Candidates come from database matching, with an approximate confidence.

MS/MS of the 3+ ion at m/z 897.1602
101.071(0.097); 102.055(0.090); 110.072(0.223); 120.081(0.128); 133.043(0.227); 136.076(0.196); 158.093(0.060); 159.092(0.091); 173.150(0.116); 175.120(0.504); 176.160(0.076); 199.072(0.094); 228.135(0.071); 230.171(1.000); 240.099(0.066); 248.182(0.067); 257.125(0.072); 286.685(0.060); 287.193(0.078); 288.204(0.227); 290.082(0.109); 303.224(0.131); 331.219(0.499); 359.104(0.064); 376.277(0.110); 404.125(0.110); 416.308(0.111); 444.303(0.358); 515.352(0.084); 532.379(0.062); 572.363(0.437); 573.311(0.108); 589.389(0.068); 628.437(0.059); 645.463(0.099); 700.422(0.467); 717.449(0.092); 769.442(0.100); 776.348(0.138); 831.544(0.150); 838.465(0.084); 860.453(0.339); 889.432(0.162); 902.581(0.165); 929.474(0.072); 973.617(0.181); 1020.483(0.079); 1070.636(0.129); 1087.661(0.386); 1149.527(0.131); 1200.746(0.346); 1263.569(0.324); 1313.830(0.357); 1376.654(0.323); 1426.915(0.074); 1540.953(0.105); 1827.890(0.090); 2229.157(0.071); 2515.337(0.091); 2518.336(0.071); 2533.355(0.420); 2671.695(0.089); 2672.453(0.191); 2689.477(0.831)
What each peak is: 101.071: immonium Q; 102.055: immonium E; 133.043: immonium C(cam); 158.093: y1-NH3; 159.092: immonium W; 175.120: y1; 228.135: internal NI; 230.171: intact tag; 257.125: internal QQ; 290.082: internal C[Carbamidomethyl]E; 303.224: a1; 331.219: b1; 404.125: internal C[Carbamidomethyl]EN; 416.308: a2; 444.303: b2; 515.352: y2-NH3; 532.379: y2; 572.363: b3; 628.437: y3-NH3; 645.463: y3; 700.422: b4; 831.544: y4; 860.453: b5; 902.581: y5; 973.617: y6; 1020.483: b6; 1070.636: y7-NH3; 1087.661: y7; 1149.527: b7; 1200.746: y8; 1263.569: b8; 1313.830: y9; 1376.654: b9; 1426.915: y10; 1540.953: y11; 2229.157: y16-NH3; 2689.477: parent
Matches:
- [TMT6plex]-TIQQC[Carbamidomethyl]C[Carbamidomethyl]ENILLNAAWLK[TMT6plex]R: almost certain
Formula: C112[13C]8H199N31[15N]2O32S2; Calculated mass: 2688.4609 Da; Precursor error: -0.8 ppm; Intensity explained: 73%; Bond coverage: 17 of 17; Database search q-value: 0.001; Protein: Puromycin-sensitive aminopeptidase (NPEPPS, P55786); Species: Homo sapiens; Measured neutral mass: 2688.459 Da; Residues the ladder does not order: none

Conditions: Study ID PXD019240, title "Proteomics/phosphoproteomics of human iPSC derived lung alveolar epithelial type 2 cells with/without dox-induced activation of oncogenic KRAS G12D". Source organism: Homo sapiens. Sample conditions: strain: iPSC line with NKX2-1 GFP and SFTPC tdTomato reporters; material: iPSC-derived alveolar epithelial type 2 cells; genotype: doxycycline-inducible KRAS G12D in AAVS1; extract: whole proteome; tmt mix: doxycycline vs vehicle. Proteolysis was carried out with trypsin. MS instrument: Q Exactive HF-X. Fragments with a clear isotope pattern were recalculated as singly charged ions.